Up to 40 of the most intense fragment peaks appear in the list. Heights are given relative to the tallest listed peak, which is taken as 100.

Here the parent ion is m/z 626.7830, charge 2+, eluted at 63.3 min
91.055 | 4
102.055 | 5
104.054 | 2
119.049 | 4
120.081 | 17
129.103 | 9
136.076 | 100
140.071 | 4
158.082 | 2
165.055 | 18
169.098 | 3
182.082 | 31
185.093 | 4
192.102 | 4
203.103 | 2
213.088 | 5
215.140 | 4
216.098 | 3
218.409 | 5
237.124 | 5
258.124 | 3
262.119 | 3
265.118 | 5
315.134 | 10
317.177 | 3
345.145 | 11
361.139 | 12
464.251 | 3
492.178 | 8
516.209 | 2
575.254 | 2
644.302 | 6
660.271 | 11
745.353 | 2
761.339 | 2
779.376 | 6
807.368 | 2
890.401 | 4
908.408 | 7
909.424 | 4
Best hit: YTKAWEEYY
Match probability: 99%
Could also be: n/a
PTMs: none
Elemental formula: C61H77N11O18
Calculated monoisotopic mass: 1251.5448 Da
Error: +5.3 ppm
Share of listed intensity explained: 54%
Cleavages seen: 5 of 8
Neutral mass: 1251.551 Da
Fragment matches:
91.055 | 4 ?
102.055 | 5 E immonium
104.054 | 2 ?
119.049 | 4 ?
120.081 | 17 ?
129.103 | 9 ?
136.076 | 100 Y immonium
140.071 | 4 ?
158.082 | 2 ?
165.055 | 18 ?
169.098 | 3 ?
182.082 | 31 y1
185.093 | 4 ?
192.102 | 4 ?
203.103 | 2 ?
213.088 | 5 ?
215.140 | 4 ?
216.098 | 3 ?
218.409 | 5 ?
237.124 | 5 a2
258.124 | 3 int(AW)
262.119 | 3 ?
265.118 | 5 b2
315.134 | 10 ?
317.177 | 3 ?
345.145 | 11 y2
361.139 | 12 ?
464.251 | 3 b4
492.178 | 8 ?
516.209 | 2 int(AWEE)
575.254 | 2 ?
644.302 | 6 ?
660.271 | 11 ?
745.353 | 2 ?
761.339 | 2 ?
779.376 | 6 b6
807.368 | 2 ?
890.401 | 4 b7-H2O
908.408 | 7 b7
909.424 | 4 ?

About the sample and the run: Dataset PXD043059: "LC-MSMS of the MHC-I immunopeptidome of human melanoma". Biological source: Homo sapiens. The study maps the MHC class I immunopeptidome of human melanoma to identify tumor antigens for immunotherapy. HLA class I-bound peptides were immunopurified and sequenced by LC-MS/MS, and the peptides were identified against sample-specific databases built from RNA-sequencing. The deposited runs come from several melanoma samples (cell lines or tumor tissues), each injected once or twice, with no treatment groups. Sample conditions: extract: MHC class I immunoprecipitated peptides. There was no protease digestion in this experiment. MS instrument: orbitrap.